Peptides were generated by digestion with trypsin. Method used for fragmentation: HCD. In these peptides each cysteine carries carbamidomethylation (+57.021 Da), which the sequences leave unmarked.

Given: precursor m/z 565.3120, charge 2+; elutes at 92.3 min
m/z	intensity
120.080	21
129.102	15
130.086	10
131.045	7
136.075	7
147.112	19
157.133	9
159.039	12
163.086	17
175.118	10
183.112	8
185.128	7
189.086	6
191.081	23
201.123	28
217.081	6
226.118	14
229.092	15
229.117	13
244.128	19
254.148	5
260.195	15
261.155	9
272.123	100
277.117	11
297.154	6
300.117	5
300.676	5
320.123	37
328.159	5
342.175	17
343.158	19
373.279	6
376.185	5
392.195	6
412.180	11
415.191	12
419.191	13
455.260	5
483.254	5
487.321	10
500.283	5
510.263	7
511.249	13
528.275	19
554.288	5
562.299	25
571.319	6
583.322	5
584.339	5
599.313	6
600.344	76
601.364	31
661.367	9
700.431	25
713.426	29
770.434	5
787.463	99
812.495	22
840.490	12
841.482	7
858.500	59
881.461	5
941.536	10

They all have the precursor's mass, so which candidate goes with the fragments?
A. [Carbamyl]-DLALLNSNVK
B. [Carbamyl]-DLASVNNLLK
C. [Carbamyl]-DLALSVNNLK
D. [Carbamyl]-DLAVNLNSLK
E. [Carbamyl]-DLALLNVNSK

(B)

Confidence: confident
Explained peaks:
  129.10 y1-H2O
  130.09 y1-NH3
  131.05 a1
  147.11 y1
  157.13 int. LA-CO
  159.04 b1
  185.13 int. LA
  229.09 int. NN
  244.13 a2
  260.20 y2
  272.12 b2
  328.16 int. VNN
  342.18 int. NNL
  343.16 b3
  373.28 y3
  412.18 b4-H2O
  415.19 int. SVNN
  455.26 int. NNLL
  487.32 y4
  511.25 b5-H2O
  584.34 y5-NH3
  601.36 y5
  700.43 y6
  770.43 y7-NH3
  787.46 y7
  840.49 y8-H2O
  858.50 y8